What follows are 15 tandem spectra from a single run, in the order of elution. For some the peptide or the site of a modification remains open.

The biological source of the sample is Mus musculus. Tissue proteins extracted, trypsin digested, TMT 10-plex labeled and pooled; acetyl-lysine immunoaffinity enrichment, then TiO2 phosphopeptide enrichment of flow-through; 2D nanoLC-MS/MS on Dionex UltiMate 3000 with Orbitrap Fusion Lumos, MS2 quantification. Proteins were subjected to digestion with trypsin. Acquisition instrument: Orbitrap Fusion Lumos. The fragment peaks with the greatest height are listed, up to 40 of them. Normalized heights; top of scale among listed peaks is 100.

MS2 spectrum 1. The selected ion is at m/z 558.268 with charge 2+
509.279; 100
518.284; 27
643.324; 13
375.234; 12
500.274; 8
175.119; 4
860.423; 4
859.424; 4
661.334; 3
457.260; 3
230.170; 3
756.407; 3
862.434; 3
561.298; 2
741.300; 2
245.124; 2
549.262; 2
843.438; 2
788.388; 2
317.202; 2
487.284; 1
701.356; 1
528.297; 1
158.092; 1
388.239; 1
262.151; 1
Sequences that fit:
1. [TMT6plex]-SAS[Phospho]ADLSR | very strong
Intensity explained: 75% | Protein: Microtubule-associated protein 4 (Map4, P27546) | Neutral mass: 1114.521 Da
Interpreted peaks: precursor-H3PO4++ (509.279), b5-H3PO4 (643.324), y3 (375.234), y1 (175.119), b3-H3PO4 (457.260), tag ion (230.170), b6-H3PO4 (756.407), y5 (561.298), b5 (741.300), y2-NH3 (245.124), precursor-H2O++ (549.262), b7-H3PO4 (843.438), b1 (317.202), y7-H3PO4 (701.356), b4-H3PO4 (528.297), y1-NH3 (158.092), b2 (388.239), y2 (262.151)

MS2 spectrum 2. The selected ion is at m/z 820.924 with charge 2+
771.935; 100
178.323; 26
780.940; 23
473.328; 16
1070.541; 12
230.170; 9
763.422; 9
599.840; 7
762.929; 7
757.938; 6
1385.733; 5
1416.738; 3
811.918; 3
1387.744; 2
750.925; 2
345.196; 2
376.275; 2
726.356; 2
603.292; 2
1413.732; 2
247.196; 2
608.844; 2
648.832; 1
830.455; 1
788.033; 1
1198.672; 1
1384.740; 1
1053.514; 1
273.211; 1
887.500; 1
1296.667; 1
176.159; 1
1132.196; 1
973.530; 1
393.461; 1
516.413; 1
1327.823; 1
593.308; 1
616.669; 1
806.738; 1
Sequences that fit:
1. [TMT6plex]-DGSNIRES[Phospho]PK[TMT6plex] | strong
Intensity explained: 59% | Protein: Titin (Ttn, A2ASS6) | Neutral mass: 1639.833 Da
Interpreted peaks: precursor-H3PO4++ (771.935), y2 (473.328), b8-H3PO4 (1070.541), tag ion (230.170), y9-H3PO4++ (599.840), precursor-H2O++ (811.918), b1 (345.196), y1 (376.275), b4 (603.292), y9++ (648.832), y9-H3PO4 (1198.672)

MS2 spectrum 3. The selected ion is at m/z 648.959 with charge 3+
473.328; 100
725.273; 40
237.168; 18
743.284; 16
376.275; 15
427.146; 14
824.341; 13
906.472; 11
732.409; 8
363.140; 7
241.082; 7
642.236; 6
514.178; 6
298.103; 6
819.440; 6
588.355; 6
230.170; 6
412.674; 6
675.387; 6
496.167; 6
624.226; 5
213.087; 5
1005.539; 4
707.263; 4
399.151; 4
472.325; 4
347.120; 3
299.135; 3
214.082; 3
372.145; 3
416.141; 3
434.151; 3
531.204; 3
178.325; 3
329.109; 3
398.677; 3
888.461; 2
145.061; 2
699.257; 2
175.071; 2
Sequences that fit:
1. [Acetyl]-S[Phospho]EGESQTVVSSGSDPK[TMT6plex] | very strong
Intensity explained: 68% | Protein: Nuclear receptor-binding protein (Nrbp1, Q99J45) | Neutral mass: 1943.855 Da
Interpreted peaks: y2 (473.328), y2++ (237.168), b7-H3PO4 (743.284), y1 (376.275), b4-H3PO4 (427.146), y7 (906.472), y5 (732.409), b2-H3PO4 (241.082), b6-H3PO4 (642.236), b5-H3PO4 (514.178), b3-H3PO4 (298.103), y6 (819.440), y3 (588.355), tag ion (230.170), y4 (675.387), int DP (213.087), y8 (1005.539), int SGSD (347.120), y7-H2O (888.461), int SG (145.061), int SS (175.071)

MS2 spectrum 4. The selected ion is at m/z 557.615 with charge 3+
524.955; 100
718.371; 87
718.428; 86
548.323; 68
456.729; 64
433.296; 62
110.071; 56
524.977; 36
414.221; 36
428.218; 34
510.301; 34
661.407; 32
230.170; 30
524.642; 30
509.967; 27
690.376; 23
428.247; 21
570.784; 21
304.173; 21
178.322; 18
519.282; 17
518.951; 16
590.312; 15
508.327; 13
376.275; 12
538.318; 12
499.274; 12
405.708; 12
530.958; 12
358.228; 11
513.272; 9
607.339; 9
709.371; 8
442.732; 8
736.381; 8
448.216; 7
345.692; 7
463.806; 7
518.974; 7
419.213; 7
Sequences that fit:
1. [TMT6plex]-QYS[Phospho]QHGLDGK[TMT6plex] | very strong
Intensity explained: 65% | Protein: Exocyst complex component 7 (Exoc7, O35250) | Neutral mass: 1669.823 Da
Interpreted peaks: precursor-H3PO4+++ (524.955), b4-H3PO4 (718.371), y5 (718.428), y3 (548.323), b6-H3PO4++ (456.729), y2 (433.296), H immonium (110.071), b5-H3PO4++ (428.218), y4 (661.407), tag ion (230.170), y6++ (428.247), b8-H3PO4++ (570.784), b3-H3PO4 (590.312), y1 (376.275), b1 (358.228), b7-H3PO4++ (513.272)

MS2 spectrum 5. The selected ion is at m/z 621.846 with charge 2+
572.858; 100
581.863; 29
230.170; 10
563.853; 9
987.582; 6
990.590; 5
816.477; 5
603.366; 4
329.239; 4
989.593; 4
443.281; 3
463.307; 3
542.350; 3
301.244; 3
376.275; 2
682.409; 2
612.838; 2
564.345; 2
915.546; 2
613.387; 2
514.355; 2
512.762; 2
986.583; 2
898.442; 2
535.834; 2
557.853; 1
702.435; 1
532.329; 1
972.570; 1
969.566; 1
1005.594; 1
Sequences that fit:
1. [TMT6plex]-VNVAS[Phospho]SK[TMT6plex] | very strong
Intensity explained: 68% | Protein: Titin (Ttn, A2ASS6) | Neutral mass: 1241.677 Da
Interpreted peaks: precursor-H3PO4++ (572.858), tag ion (230.170), y6-H3PO4 (816.477), y4-H3PO4 (603.366), b1 (329.239), b2 (443.281), y2 (463.307), b3 (542.350), a1 (301.244), y1 (376.275), b5-H3PO4 (682.409), precursor-H2O++ (612.838), b4 (613.387), a3 (514.355), y5-H3PO4 (702.435), y3-H3PO4 (532.329)

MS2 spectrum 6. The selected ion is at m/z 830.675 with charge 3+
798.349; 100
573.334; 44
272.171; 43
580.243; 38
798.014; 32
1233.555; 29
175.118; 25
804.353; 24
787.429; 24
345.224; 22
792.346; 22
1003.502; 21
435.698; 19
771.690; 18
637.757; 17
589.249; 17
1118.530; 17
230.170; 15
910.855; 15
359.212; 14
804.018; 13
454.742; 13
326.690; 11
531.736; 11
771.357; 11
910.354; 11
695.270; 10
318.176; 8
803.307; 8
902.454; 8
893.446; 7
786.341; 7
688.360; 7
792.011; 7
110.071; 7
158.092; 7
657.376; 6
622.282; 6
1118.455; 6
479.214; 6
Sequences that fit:
1. [TMT6plex]-EHRC[Methylthio]S[Phospho]SSDDDTDVDVEGLR | strong
2. [TMT6plex]-EHRC[Methylthio]SS[Phospho]SDDDTDVDVEGLR | very weak
Intensity explained: 57% | Protein: Pre-B-cell leukemia transcription factor-interacting protein 1 (Pbxip1, Q3TVI8) | Neutral mass: 2489.003 Da
Interpreted peaks, assuming the first: y5 (573.334), b8-H3PO4++ (580.243), precursor-H3PO4+++ (798.014), y11 (1233.555), y1 (175.118), y7 (787.429), y3 (345.224), y9 (1003.502), b5-H3PO4++ (435.698), b9-H3PO4++ (637.757), y10 (1118.530), tag ion (230.170), b14-H3PO4++ iso1 (910.855), b1 (359.212), b3++ (326.690), b14-H3PO4++ (910.354), b10-H3PO4++ (695.270), b3-NH3++ (318.176), b12-H3PO4++ (803.307), y8 (902.454), y6 (688.360), H immonium (110.071), y1-NH3 (158.092), b6-H3PO4++ (479.214)

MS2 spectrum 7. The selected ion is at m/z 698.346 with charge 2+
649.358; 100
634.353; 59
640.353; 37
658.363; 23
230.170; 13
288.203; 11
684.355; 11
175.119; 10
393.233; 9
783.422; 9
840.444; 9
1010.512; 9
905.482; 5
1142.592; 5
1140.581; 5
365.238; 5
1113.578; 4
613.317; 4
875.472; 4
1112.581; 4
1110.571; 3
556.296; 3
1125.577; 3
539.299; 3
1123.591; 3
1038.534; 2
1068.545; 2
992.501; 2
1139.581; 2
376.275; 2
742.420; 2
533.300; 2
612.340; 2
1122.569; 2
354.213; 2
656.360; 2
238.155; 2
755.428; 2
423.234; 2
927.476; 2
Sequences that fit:
1. [TMT6plex]-YYGAVGST[Phospho]LR | strong
2. [TMT6plex]-YYGAVGS[Phospho]TLR | very weak
Intensity explained: 55% | Protein: Titin (Ttn, A2ASS6) | Neutral mass: 1394.677 Da
Interpreted peaks, assuming the first: precursor-H3PO4++ (649.358), tag ion (230.170), y2 (288.203), b4 (684.355), y1 (175.119), b1 (393.233), b5 (783.422), b6 (840.444), b8-H3PO4 (1010.512), y9-H3PO4 (905.482), a1 (365.238), b3 (613.317), b2 (556.296), b9-H3PO4 (1123.591), y8-H3PO4 (742.420), a4 (656.360), a5 (755.428), b7 (927.476)

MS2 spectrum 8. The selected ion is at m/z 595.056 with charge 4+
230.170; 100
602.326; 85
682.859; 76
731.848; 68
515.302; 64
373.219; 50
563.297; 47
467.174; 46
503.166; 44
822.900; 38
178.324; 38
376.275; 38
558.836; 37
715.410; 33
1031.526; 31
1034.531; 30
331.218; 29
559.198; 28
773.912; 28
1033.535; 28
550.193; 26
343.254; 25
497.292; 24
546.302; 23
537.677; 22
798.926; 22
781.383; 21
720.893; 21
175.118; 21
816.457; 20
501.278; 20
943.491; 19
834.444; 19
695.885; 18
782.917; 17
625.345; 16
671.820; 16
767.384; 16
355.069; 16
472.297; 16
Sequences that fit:
1. [TMT6plex]-TPSPAGGGRGS[Phospho]LDVTLTQPTR | strong
Intensity explained: 54% | Protein: Pleckstrin homology domain-containing family H member 3 (Plekhh3, Q8VCE9) | Neutral mass: 2376.195 Da
Interpreted peaks: tag ion (230.170), y5 (602.326), b13-H3PO4++ (682.859), b13++ (731.848), b3 (515.302), y3 (373.219), b15-H2O++ (822.900), y6 (715.410), b1 (331.218), b3-H2O (497.292), y16-H3PO4++ (798.926), b14++ (781.383), y1 (175.118), y7 (816.457), y4 (501.278), y17-H3PO4++ (834.444), b15-H3PO4++ (782.917), b12-H3PO4++ (625.345)

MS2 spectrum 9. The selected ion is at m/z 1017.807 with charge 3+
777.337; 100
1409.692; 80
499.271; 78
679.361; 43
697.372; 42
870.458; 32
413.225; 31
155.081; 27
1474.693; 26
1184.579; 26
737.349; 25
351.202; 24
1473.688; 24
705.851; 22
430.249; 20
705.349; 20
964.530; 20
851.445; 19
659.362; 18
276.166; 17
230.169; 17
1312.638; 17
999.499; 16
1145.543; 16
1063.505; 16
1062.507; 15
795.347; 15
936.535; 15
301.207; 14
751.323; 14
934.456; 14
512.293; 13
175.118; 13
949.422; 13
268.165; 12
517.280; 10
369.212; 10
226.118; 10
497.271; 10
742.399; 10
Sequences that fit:
1. [TMT6plex]-AES[Phospho]PTPGLTQGTEPGAGQEGAM[Oxidation]FVHTR | moderate
2. [TMT6plex]-AESPT[Phospho]PGLTQGTEPGAGQEGAM[Oxidation]FVHTR | very weak
Protein: Vacuolar fusion protein MON1 homolog A (Mon1a, Q6PDG8) | Neutral mass: 3050.399 Da
Interpreted peaks, assuming the first: b5-H2O (777.337), y14-CH4SO (1409.692), b3-H3PO4 (499.271), b5-H3PO4 (697.372), y8-CH4SO (870.458), y3 (413.225), int PG (155.081), y14 iso1 (1474.693), y11-CH4SO (1184.579), y14++ (737.349), y14 (1473.688), y14-CH4SO++ iso1 (705.851), b2 (430.249), y14-CH4SO++ (705.349), b8-H3PO4 (964.530), b7-H3PO4 (851.445), y5 (659.362), y2 (276.166), tag ion (230.169), y13-CH4SO (1312.638), y9-CH4SO (999.499), b9-H2O (1145.543), y9 (1063.505), b8 (1062.507), b5 (795.347), b1 (301.207), y8 (934.456), y4 (512.293), y1 (175.118), b7 (949.422), int PGL (268.165), int TPGL (369.212), int PGA (226.118), int PGLTQ (497.271), y6-CH4SO (742.399)

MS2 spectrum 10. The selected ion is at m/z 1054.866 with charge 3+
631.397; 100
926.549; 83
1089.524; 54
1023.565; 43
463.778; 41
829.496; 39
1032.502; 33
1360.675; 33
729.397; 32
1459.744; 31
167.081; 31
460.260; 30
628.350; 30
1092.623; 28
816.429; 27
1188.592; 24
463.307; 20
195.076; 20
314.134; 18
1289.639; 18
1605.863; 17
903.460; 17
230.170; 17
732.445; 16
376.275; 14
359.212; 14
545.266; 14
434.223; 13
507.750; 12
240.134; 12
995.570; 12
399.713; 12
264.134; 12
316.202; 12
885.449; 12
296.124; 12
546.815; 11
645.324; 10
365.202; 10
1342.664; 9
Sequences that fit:
1. [TMT6plex]-ETPATSSEGVTAVPSEISPS[Phospho]PPTPASK[TMT6plex] | very strong
Intensity explained: 81% | Protein: Nascent polypeptide-associated complex subunit alpha, muscle-specific form (Naca, P70670) | Neutral mass: 3161.576 Da
Interpreted peaks: y4 (631.397), y7 (926.549), b9 (1089.524), y7++ (463.778), y6 (829.496), b8 (1032.502), b12 (1360.675), b5 (729.397), b13 (1459.744), b2 (460.260), b4 (628.350), y9-H3PO4 (1092.623), b6 (816.429), b10 (1188.592), y2 (463.307), int PSE (314.134), b11 (1289.639), y14-H3PO4 (1605.863), b7 (903.460), tag ion (230.170), y5 (732.445), y1 (376.275), b1 (359.212), y8-H3PO4 (995.570), y4++ (316.202), b7-H2O (885.449), int PSE-H2O (296.124), y9-H3PO4++ (546.815), b12-H2O (1342.664)

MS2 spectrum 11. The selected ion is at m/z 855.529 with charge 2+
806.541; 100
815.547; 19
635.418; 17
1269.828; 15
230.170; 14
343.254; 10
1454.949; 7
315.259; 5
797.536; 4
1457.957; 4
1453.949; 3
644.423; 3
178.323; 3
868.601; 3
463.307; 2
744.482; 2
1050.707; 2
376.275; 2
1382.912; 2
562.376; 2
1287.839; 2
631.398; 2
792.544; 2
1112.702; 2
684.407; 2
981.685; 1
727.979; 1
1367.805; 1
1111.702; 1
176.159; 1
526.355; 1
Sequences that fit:
1. [TMT6plex]-LPAK[TMT6plex]LS[Phospho]VSK[TMT6plex] | very strong
Intensity explained: 77% | Protein: Caveolae-associated protein 1 (Cavin1, O54724) | Neutral mass: 1709.043 Da
Interpreted peaks: precursor-H3PO4++ (806.541), y8-H3PO4++ (635.418), y8-H3PO4 (1269.828), tag ion (230.170), b1 (343.254), a1 (315.259), b4 (868.601), y2 (463.307), y5-H3PO4 (744.482), b6-H3PO4 (1050.707), y1 (376.275), y3 (562.376), y4-H3PO4 (631.398), y8++ (684.407), b5 (981.685), y8 (1367.805), int PAK[TMT6plex] (526.355)

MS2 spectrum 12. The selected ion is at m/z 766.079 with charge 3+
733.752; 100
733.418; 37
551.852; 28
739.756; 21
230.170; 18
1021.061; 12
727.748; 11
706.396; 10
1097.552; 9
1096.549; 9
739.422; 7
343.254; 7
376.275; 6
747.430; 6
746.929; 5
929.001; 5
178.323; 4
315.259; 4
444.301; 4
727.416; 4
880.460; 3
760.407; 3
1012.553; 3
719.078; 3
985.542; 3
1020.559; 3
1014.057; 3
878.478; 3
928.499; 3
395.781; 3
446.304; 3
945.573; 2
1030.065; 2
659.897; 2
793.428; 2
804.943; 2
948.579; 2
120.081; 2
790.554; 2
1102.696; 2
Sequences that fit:
1. [TMT6plex]-LTFDSSFS[Phospho]PNTGK[TMT6plex]K[TMT6plex] | very strong
Intensity explained: 48% | Protein: Non-selective voltage-gated ion channel VDAC1 (Vdac1, Q60932) | Neutral mass: 2295.215 Da
Interpreted peaks: precursor-H3PO4+++ (733.418), y6++ (551.852), tag ion (230.170), b4 (706.396), b8-H3PO4 iso1 (1097.552), b8-H3PO4 (1096.549), b1 (343.254), y1 (376.275), y10-H3PO4++ iso1 (747.430), y10-H3PO4++ (746.929), y13-H3PO4++ iso1 (929.001), a1 (315.259), b2 (444.301), b6 (880.460), precursor-NH3+++ (760.407), y13-H3PO4++ (928.499), y3++ (395.781), y4++ (446.304), y8-H3PO4++ (659.897), b5 (793.428), F immonium (120.081), y3 (790.554), y6 (1102.696)

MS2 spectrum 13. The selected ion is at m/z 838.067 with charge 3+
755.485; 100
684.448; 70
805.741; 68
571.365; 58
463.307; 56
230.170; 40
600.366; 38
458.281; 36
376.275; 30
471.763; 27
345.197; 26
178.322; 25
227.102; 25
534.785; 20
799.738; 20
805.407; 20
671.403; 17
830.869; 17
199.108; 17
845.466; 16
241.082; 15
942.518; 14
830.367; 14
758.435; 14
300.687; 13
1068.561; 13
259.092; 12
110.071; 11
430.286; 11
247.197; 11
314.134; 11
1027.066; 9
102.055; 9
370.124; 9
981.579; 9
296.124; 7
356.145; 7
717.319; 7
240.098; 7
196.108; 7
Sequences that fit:
1. [TMT6plex]-DIILAPESC[Methylthio]EGS[Phospho]PSSAHSK[TMT6plex] | very strong
Intensity explained: 80% | Neutral mass: 2511.179 Da
Interpreted peaks: b5 (755.485), b4 (684.448), b3 (571.365), y2 (463.307), tag ion (230.170), y3 (600.366), b2 (458.281), y1 (376.275), y7++ (471.763), b1 (345.197), int PE (227.102), y9-H3PO4++ (534.785), precursor-H3PO4+++ (805.407), y4 (671.403), y14-H3PO4++ iso1 (830.869), int PE-CO (199.108), y6 (845.466), y7 (942.518), y14-H3PO4++ (830.367), y5 (758.435), y3++ (300.687), y9-H3PO4 (1068.561), H immonium (110.071), a2 (430.286), int PES (314.134), E immonium (102.055), b7 (981.579), int PES-H2O (296.124), y12-H3PO4++ (717.319)

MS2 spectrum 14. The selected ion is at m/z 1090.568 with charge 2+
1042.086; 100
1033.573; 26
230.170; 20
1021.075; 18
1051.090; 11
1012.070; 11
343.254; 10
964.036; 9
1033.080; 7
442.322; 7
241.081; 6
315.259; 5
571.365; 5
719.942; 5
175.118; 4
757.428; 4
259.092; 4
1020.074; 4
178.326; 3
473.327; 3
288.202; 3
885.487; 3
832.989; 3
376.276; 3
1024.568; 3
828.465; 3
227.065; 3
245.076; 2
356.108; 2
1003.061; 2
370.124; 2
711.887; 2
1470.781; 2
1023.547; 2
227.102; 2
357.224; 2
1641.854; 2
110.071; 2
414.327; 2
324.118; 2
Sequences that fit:
1. [TMT6plex]-LVEGEAGHFLTSRVS[Phospho]LR | strong
Intensity explained: 23% | Protein: Stromal interaction molecule 1 (Stim1, A0A1B0GRA5) | Neutral mass: 2179.121 Da
Interpreted peaks: tag ion (230.170), b1 (343.254), b2 (442.322), a1 (315.259), b3 (571.365), y1 (175.118), b5 (757.428), y2 (288.202), b7 (885.487), b6 (828.465), b12 (1470.781), y3-H3PO4 (357.224), H immonium (110.071), a2 (414.327)

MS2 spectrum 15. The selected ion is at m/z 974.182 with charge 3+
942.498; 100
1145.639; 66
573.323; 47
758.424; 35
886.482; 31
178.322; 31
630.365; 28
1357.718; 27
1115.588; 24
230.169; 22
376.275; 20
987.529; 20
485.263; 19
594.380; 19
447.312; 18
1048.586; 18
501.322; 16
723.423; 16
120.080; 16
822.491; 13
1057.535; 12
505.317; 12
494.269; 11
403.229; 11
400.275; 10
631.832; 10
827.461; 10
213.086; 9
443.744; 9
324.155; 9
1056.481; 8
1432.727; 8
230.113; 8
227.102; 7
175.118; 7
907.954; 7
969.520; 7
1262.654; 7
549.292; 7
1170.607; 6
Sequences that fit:
1. [TMT6plex]-GLTEQQTQFTSLPDPPEVEFAK[TMT6plex] | very strong
Intensity explained: 66% | Neutral mass: 2919.524 Da
Interpreted peaks: y8 (1145.639), y8++ (573.323), b5 (758.424), b6 (886.482), b4 (630.365), y10 (1357.718), b8 (1115.588), tag ion (230.169), y1 (376.275), b7 (987.529), y3 (594.380), y2 (447.312), y7 (1048.586), b3 (501.322), y4 (723.423), F immonium (120.080), y5 (822.491), b2 (400.275), int PD (213.086), int PPE (324.155), b11-H2O (1432.727), int QT (230.113), int PE (227.102), b7-H2O (969.520), b9 (1262.654)